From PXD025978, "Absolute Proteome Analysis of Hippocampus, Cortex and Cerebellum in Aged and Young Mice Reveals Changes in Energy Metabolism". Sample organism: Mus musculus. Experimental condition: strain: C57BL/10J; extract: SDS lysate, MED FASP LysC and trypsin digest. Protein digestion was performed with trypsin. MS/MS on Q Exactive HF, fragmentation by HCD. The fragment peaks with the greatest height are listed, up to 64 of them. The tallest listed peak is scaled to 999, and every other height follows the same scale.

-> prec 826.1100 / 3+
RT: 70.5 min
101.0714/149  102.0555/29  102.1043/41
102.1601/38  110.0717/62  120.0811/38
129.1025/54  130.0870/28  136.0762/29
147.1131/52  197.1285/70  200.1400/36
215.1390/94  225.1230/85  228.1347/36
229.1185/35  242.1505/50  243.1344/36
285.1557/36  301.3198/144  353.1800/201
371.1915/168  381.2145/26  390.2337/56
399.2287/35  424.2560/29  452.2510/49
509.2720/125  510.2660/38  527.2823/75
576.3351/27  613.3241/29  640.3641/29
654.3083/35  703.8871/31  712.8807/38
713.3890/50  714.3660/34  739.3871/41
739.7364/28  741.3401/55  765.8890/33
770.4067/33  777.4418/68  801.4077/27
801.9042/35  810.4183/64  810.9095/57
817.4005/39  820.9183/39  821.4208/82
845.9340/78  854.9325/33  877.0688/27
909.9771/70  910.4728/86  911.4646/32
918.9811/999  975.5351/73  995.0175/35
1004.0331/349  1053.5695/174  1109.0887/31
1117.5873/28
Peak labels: 918.9811: y18^2; 1004.0331: y20^2; 353.1800: b3-18; 1053.5695: y21^2; 371.1915: b3; 101.0714: Q immonium; 509.2720: b5-18; 215.1390: a2; 910.4728: y18-17^2; 225.1230: b2-18; 527.2823: b5; 975.5351: y19^2; 909.9771: y18-18^2; 197.1285: int. PV; 110.0717: H immonium; 390.2337: y4; 129.1025: y1-18; 147.1131: y1; 242.1505: int. LQ; 713.3890: y7; 452.2510: b4-18; 820.9183: y16^2; 712.8807: y14^2; 285.1557: int. QVG; 200.1400: y2-18; 228.1347: int. QV; 243.1344: b2; 995.0175: y20-18^2; 770.4067: y8; 703.8871: y14-18^2; 1109.0887: y22-17^2; 640.3641: b6; 102.0555: a1; 130.0870: y1-17; 1117.5873: y22^2; 576.3351: y6
Candidate: ELQVGIPVTDEAGQRLGHSVTAAK
Estimated confidence: 99%
Competing matches: none close
Precursor mass error: +0.0 ppm
Bond coverage: 12 of 23
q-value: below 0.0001
From protein: Sideroflexin-3 (Sfxn3, Q91V61)
Protein positions: 199-222
Order taken from the database: E1-L2, P7-V8, T9-D10, E11-L16, S19-V20, T21-A23